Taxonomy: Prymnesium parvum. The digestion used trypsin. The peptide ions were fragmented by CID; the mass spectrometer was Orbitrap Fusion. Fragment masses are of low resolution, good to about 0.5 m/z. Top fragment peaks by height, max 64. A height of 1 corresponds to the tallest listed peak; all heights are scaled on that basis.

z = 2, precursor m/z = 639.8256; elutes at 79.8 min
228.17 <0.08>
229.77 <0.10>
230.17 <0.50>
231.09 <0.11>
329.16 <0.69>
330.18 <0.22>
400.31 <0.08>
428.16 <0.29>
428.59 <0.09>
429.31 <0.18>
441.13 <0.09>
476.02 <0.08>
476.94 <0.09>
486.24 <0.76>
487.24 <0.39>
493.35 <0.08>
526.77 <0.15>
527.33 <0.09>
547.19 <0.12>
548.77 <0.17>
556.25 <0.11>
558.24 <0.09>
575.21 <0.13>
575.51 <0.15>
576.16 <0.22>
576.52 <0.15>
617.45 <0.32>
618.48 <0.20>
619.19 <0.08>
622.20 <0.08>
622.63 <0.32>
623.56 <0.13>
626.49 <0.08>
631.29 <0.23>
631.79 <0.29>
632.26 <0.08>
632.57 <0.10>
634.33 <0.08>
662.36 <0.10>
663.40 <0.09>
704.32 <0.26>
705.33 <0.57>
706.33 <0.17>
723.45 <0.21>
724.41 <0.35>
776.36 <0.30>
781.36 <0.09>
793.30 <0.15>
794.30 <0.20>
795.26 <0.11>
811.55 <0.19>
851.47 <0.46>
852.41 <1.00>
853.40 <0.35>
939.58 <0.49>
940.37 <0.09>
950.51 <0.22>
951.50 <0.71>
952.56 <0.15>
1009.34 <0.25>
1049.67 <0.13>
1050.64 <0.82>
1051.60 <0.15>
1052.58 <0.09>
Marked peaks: y4 = 486.24; y5 +M = 617.45; y6 +S = 704.32; y7 +F = 851.47; y8 +V = 950.51; y8^2 = 476.02; y9 +V = 1049.67; b2 +TQ = 230.17; b3 +V = 329.16; b4 +V = 428.16; b5 +F = 575.21; b6 +S = 662.36; b7 +M = 793.30; b5-17 = 558.24; b7-17 = 776.36; a4 = 400.31; a6 = 634.33
Likeliest peptide: TQVVFSMPVDR
Match probability: 99%
Modifications: none
Error: -5.6 ppm
Intensity explained: 31%
Cleavages seen: 6 of 10
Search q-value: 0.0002
Protein match: Phospholipase B-like (AB1Y20_011495, A0AB34IJY7)
Protein positions: 328-338
Observed mass: 1277.637 Da
Order taken from the database: T1-Q2, P8-R11